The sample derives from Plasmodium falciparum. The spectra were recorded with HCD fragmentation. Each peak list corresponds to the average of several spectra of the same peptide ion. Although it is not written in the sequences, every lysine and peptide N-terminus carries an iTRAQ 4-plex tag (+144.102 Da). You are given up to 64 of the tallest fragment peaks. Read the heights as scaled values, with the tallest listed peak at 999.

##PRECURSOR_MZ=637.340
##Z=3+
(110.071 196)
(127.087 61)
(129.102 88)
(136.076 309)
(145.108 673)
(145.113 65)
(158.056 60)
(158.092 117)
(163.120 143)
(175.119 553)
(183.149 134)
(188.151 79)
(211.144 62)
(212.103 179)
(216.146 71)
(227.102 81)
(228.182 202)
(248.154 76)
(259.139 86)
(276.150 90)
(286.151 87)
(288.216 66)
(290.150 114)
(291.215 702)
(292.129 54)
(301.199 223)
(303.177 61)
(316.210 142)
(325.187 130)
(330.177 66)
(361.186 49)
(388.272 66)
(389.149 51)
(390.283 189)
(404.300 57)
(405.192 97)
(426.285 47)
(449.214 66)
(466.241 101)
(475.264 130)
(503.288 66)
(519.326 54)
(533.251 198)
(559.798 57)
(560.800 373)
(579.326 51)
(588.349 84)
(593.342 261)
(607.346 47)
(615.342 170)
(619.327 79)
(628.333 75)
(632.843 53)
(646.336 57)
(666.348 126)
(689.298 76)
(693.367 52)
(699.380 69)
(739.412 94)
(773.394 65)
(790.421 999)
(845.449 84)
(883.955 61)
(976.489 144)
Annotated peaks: 175.119 y(1) +R, 303.177 y(2) +Q, 466.241 y(3) +Y, 579.326 y(4) +I, 693.367 y(5) +N, 790.421 y(6) +P, 632.843 y(9)++ +SKD, 276.150 b(1) +M, 405.192 b(2) +E, 533.251 b(3) +Q, 646.336 b(4) +L, 503.288 b(6)++ +SK, 560.800 b(7)++ +D, 666.348 b(9)++ +PN, 158.092 y(1)-NH3, 286.151 y(2)-NH3, 449.214 y(3)-NH3, 773.394 y(6)-NH3, 248.154 a(1), 325.187 internal-PNI, 475.264 internal-SKD, 588.349 internal-LSKD, 136.076 Imm-Y, 145.108 intact tag
Interpretation: MEQLSKDPNIYQR (99%)
Mods: only the fixed ones
Chemical formula: C77[13C]6H136N22[15N]2O25S